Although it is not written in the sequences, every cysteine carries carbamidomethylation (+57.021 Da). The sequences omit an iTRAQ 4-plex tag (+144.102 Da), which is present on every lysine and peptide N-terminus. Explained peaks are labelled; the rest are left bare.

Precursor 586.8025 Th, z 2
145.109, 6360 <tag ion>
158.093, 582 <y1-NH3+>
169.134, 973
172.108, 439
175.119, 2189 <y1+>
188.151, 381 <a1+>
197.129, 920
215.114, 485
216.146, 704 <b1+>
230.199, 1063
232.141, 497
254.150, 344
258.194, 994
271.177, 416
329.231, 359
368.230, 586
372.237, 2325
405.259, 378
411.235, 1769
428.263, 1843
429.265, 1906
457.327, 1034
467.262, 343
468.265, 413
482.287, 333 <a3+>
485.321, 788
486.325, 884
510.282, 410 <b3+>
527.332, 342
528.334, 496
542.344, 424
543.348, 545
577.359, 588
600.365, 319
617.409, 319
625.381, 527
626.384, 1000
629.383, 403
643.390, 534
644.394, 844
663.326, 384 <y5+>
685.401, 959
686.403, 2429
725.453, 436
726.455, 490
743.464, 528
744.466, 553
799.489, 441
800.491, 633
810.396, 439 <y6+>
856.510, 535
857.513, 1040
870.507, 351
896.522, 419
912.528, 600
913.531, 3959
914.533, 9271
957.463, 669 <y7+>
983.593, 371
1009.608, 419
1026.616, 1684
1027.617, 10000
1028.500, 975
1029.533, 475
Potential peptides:
  AFFVQTCR (60%)
Observed mass: 1171.590 Da

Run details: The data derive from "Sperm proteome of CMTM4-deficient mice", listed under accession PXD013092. Source organism: Mus musculus. Protease: trypsin. Acquired on Q Exactive.